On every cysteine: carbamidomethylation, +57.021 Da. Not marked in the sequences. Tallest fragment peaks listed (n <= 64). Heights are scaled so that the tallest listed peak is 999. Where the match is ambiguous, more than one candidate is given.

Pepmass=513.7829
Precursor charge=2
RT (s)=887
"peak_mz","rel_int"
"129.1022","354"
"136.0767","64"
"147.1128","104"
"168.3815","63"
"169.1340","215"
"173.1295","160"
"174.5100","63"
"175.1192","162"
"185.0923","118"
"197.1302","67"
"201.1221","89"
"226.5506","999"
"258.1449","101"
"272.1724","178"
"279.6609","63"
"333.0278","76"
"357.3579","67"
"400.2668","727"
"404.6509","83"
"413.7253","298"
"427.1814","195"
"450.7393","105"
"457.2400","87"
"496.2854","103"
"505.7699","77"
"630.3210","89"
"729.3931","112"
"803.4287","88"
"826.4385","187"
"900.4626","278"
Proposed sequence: ISPVDDPRK
Match confidence: near certain, 99%
Alternatives: none
Modified residues: none | Formula: C44H75N13O15 | Monoisotopic mass: 1025.5506 Da | Explained intensity: 45% | Measured neutral mass: 1025.551 Da | Order not fixed by the main ion series: P7-R8
Assigned peaks:
129.1022,y(1)-H2O
147.1128,y(1)
173.1295,a(2)
201.1221,b(2)
400.2668,y(3)
413.7253,y(7)(2+)
427.1814,PVDD internal
457.2400,y(8)(2+)
630.3210,y(5)
729.3931,y(6)
826.4385,y(7)

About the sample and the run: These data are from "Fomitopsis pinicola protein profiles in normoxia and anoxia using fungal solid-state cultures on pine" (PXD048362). Sample: Fomitopsis pinicola. Peptides were generated by digestion with trypsin. For these measurements the instrument was Orbitrap Exploris 480.